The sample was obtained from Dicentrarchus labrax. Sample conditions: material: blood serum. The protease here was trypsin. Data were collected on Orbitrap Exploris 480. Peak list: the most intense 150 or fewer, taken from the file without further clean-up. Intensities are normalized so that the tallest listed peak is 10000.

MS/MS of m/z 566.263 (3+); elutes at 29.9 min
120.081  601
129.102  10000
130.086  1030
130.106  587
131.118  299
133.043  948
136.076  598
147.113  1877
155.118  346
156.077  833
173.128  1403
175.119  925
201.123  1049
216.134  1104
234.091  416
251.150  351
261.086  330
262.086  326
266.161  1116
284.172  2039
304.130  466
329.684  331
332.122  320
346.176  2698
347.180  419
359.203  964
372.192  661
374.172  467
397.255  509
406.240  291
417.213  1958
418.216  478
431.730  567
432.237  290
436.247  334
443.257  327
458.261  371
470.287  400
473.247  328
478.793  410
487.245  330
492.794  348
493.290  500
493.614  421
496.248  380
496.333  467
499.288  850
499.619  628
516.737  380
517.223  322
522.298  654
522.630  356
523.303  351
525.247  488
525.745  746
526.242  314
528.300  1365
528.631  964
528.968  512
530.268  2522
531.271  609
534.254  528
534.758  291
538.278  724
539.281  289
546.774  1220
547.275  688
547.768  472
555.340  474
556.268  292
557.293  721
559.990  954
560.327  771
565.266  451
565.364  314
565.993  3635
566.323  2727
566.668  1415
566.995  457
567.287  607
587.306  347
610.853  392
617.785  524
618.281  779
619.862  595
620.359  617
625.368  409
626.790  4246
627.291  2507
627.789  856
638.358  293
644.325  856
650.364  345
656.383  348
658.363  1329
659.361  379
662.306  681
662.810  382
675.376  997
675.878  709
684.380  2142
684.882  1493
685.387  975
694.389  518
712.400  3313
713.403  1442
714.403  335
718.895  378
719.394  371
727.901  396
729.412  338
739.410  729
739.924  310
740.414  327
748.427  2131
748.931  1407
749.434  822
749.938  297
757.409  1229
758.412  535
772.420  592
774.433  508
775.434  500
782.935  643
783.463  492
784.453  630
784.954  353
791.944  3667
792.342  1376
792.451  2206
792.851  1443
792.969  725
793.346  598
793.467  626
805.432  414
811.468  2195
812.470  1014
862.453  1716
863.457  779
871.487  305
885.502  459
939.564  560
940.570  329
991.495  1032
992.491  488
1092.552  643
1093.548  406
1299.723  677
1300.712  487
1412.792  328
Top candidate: IN(-17.03)YAC(+57.02)TEGFKGNPSR
How sure: 0.75
Precursor neutral mass: 1695.767 Da
Peak assignments:
175.119,y1
359.203,y3
473.247,y4
530.268,y5
658.363,y6
329.684,y6 2+
805.432,y7
862.453,y8
431.730,y8 2+
991.495,y9
496.248,y9 2+
1092.552,y10
546.774,y10 2+
626.790,y11 2+
662.306,y12 2+
792.342,y14 2+
374.172,b3
487.245,y9-H2O 2+
617.785,y11-H2O 2+
618.281,y11-NH3 2+
346.176,a3
332.122,internal-N(-17.03)YA
120.081,imm(F)
133.043,imm(C(cam))
136.076,imm(Y)
347.180,a3 M+1
531.271,y5 M+1
547.275,y10 2+ M+1
627.291,y11 2+ M+1
627.789,y11 2+ M+2
659.361,y6 M+1
662.810,y12 2+ M+1
792.851,y14 2+ M+1
793.346,y14 2+ M+2
863.457,y8 M+1
992.491,y9 M+1
1093.548,y10 M+1